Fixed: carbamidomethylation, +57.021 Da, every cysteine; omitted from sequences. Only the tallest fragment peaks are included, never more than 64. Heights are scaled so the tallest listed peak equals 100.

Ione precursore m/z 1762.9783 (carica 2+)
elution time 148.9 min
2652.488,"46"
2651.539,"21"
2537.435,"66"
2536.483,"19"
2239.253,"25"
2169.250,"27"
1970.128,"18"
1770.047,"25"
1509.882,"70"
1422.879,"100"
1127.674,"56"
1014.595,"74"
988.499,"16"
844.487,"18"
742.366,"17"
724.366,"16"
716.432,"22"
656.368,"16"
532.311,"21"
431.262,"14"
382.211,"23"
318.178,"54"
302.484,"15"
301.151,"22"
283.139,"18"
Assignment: AQTVSTTAIDPTVAAGAAQ(deam)FLSPVVLGLQALTINGK [moderate, 80%]; AQTVSTTAIDPTVAAGAAQFLSPVVLGLQALTINGK as its M+1 isotope [very weak, 10%]
Measured neutral mass: 3523.942 Da
Annotation under the best match: {"b3-H2O+": 283.139, "b3+": 301.151, "y3+": 318.178, "b4-H2O+": 382.211, "y4+": 431.262, "y5+": 532.311, "y7+": 716.432, "b8-H2O+": 742.366, "y8+": 844.487, "b10+": 988.499, "y10+": 1014.595, "y11+": 1127.674, "y14+": 1422.879, "y15+": 1509.882, "y17+": 1770.047, "y19+": 1970.128, "y22+": 2169.250, "y26+": 2537.435, "y27+": 2652.488}

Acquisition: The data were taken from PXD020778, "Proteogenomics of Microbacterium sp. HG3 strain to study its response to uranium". The specimen is from Microbacterium sp. The enzyme used for digestion was trypsin. The instrument used was Q Exactive HF.